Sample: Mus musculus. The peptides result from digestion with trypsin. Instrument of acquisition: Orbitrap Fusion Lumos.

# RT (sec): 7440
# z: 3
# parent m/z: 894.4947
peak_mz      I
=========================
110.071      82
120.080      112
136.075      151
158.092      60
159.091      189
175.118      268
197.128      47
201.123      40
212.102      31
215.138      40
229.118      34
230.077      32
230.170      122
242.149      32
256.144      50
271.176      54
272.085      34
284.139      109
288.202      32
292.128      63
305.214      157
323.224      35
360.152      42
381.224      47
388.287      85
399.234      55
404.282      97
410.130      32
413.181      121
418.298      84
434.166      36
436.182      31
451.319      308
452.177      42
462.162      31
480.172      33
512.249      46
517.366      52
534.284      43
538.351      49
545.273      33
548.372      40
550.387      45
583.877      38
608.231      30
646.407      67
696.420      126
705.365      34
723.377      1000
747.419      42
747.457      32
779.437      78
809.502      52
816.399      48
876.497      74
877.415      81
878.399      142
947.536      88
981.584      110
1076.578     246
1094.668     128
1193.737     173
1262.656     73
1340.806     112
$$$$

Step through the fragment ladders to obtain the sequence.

The precursor's neutral mass is 2680.462 Da, given m/z 894.4947 and charge 3+.

y ladder, starting at 19.018 for water plus a proton, read from the C-terminus:
y1 451.319: +432.301 = K(+304.21)
y2 538.351: +87.032 = S
y4 696.420: +158.069 = tentatively A + S, or G + T, order unknown
y5 809.502: +113.082 = L/I
The last y ion falls 1871.97 short of MH+, which corresponds to a gap of unknown composition

b series, reading in from the N-terminus, initial value a proton (1.007):
b1 404.282: +403.275 = V with the terminal +304.21
b2 517.366: +113.084 = L/I
b3 646.407: +129.041 = E
b4 747.457: +101.050 = T
b5 876.497: +129.040 = E
b6 947.536: +71.039 = A
b7 1076.578: +129.042 = E
b8 1262.656: +186.078 = W

Across the two ladders, b 1262.656 to the complement of y 809.502: 610.32 = a gap of unknown composition

That gives [TMTpro]-VLETEAEW<610.32>L<158.069>SK[TMTpro]; these steps do not settle the rest. Any L could be I.

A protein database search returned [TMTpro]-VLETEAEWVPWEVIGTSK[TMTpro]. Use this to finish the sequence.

VPWEV weighs 610.311, for the gap of 610.32.
GT weighs 158.069, for the gap of 158.069.
Calculated mass 2680.461 Da; observed 2680.462 Da.

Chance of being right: 0.99
Peak annotations: 159.091: immonium W | 305.214: cleaved tag | 404.282: b1 | 413.181: internal PWE | 451.319: y1 | 512.249: internal EWVP | 517.366: b2 | 538.351: y2 | 646.407: b3 | 696.420: y4 | 747.457: b4 | 809.502: y5 | 876.497: b5 | 947.536: b6 | 1076.578: b7 | 1262.656: b8